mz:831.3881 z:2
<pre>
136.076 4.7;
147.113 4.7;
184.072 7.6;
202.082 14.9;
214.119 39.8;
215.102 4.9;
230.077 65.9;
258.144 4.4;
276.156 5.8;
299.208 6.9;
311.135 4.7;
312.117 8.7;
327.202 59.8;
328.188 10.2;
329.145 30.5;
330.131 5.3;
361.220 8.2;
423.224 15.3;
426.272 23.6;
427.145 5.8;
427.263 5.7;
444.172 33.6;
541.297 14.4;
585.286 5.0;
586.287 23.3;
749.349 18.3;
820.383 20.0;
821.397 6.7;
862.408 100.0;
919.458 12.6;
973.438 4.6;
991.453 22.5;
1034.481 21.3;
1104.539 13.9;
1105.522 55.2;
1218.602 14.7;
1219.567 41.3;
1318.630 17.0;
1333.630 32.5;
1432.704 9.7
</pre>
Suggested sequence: NDVDIADVAYYFEK
Posterior probability: 0.99
Not ruled out: none
Modified residues: none
Molecular formula: C76H108N16O26
Calculated mass: 1660.7621 Da
Precursor mass error: -0.3 ppm
Intensity explained: 53%
Bonds covered: 12 of 13
Organism: Homo sapiens
Measured neutral mass: 1660.762 Da
What each peak is: {"136.076": "immonium Y", "147.113": "y1", "202.082": "a2", "215.102": "internal DV", "230.077": "b2", "258.144": "y2-H2O", "276.156": "y2", "311.135": "b3-H2O", "312.117": "b3-NH3", "328.188": "internal VDI", "329.145": "b3", "330.131": "internal DVD", "423.224": "y3", "427.145": "b4-NH3", "444.172": "b4", "586.287": "y4", "749.349": "y5", "820.383": "y6", "919.458": "y7", "1034.481": "y8", "1105.522": "y9", "1218.602": "y10", "1333.630": "y11", "1432.704": "y12"}

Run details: The sample under study is from Homo sapiens. Recorded for this sample: run type: fraction series; strain: Hep3B; material: cells; health: hepatocellular carcinoma; method: Q Exactive, data-dependent LC-MS/MS; fraction: fraction 2. Spectra were acquired by HCD fragmentation.